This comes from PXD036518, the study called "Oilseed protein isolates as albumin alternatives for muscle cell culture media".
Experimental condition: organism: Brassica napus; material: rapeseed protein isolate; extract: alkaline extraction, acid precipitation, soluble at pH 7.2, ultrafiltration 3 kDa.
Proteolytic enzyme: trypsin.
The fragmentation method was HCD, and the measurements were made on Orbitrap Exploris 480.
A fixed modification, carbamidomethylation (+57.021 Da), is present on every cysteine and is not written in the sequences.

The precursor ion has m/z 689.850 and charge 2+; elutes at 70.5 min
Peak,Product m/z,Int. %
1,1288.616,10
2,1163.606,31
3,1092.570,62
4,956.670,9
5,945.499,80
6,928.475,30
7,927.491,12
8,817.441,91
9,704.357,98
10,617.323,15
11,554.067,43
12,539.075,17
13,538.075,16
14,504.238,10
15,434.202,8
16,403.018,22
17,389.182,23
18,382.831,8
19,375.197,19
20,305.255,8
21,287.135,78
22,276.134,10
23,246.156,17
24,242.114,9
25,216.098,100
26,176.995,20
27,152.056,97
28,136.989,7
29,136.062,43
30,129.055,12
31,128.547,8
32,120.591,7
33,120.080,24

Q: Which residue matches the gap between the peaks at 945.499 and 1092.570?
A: The match is phenylalanine (F): gap 147.071, residue mass 147.068.

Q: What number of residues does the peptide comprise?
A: Length: 12 residues.

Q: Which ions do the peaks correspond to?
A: 120.080 (F immonium) | 216.098 (b2) | 246.156 (y2) | 276.134 (internal FQ) | 287.135 (b3) | 375.197 (y3) | 434.202 (b4) | 504.238 (y4) | 617.323 (y5) | 704.357 (y6) | 817.441 (y7) | 927.491 (y8-18) | 928.475 (y8-17) | 945.499 (y8) | 1092.570 (y9) | 1163.606 (y10)

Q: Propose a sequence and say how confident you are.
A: TNAFQISLEEAR
Estimated probability: 99%

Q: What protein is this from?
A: Cruciferin CRU1 (CRU1, P33525, Brassica napus), residues 470 to 481 (not unique: other genes encoding it, 6).

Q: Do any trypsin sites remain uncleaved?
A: No missed sites.